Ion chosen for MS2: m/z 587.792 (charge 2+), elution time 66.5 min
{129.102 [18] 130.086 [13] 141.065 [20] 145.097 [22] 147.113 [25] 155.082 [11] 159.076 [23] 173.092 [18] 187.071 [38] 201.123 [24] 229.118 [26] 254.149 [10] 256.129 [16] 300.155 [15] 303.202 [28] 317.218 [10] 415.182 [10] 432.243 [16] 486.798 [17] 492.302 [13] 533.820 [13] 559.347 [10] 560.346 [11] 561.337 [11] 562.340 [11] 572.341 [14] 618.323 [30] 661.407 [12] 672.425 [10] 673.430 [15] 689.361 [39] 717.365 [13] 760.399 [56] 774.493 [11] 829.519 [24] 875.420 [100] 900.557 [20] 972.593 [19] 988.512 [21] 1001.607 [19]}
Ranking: {"ADIDAAWEGVK": 0.99}
PTMs: none; Theoretical neutral mass: 1173.5666 Da; Cleavages seen: 8 of 10; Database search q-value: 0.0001; From protein: 2-isopropylmalate synthase (AXG93_1200s1730, A0A176WL07); Protein positions: 181-191; Residues the ladder does not order: A1-D2, G9-V10
Ion assignments:
129.102 → y1-H2O+
130.086 → y1-NH3+
147.113 → y1+
159.076 → a2+
187.071 → b2+
201.123 → internal DI-CO
229.118 → internal DI
300.155 → b3+
303.202 → y3+
415.182 → b4+
432.243 → y4+
618.323 → y5+
689.361 → y6+
760.399 → y7+
875.420 → y8+
988.512 → y9+

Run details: Species sampled: Marchantia polymorpha. Experimental condition: run type: fraction series; material: thallus with rhizoids; pooled conditions: Tak-1, Tak-2, Mpfer-1, Mpmri-1; extract: strong cation exchange fractionation; fraction: SCX fraction 5. Digest: trypsin. MS/MS on Q Exactive Plus, fragmentation by HCD.